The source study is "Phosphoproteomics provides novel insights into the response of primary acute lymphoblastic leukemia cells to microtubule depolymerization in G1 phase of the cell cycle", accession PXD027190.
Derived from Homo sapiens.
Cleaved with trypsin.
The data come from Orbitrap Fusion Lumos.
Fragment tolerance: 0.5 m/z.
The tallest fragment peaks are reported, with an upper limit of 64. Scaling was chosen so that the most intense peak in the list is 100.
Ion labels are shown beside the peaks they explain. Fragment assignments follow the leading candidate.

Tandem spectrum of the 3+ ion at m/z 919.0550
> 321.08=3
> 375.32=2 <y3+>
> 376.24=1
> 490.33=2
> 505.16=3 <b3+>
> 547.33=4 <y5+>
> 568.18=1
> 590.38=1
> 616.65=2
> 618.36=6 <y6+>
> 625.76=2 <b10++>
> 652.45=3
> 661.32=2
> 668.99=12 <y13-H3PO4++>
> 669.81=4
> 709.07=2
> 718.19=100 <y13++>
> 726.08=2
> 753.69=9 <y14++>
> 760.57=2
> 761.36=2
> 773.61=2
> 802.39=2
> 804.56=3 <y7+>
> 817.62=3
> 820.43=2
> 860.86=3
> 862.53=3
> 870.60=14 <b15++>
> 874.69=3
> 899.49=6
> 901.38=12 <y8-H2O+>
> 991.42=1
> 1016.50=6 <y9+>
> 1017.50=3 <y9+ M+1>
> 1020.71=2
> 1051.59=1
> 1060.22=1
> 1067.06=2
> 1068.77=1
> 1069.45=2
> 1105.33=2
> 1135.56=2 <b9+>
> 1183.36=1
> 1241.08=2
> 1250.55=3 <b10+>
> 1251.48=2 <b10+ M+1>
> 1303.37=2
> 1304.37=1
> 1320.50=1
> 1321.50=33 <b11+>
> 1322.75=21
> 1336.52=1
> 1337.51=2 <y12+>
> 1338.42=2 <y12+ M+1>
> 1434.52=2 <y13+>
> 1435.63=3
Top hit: [+229.1629]-M[+15.9949]GAQQDDGSDAPPGS[+79.9663]PDWAGDVTR
Certainty: secure
Could also be: nothing close
PTMs: a TMT 6/10/11-plex tag on the N-terminus, oxidation on M1 and phosphorylation on S15
Elemental formula: C107[13C]4H169N31[15N]O46PS
Precursor mass error: +0.0 ppm
Share of listed intensity explained: 70%
Cleavages seen: 10 of 23
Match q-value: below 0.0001
Protein's organism: Homo sapiens
Residues the ladder does not order: M1-A3, Q4-S9, P13-S15, P16-D17, G20-D21, V22-R24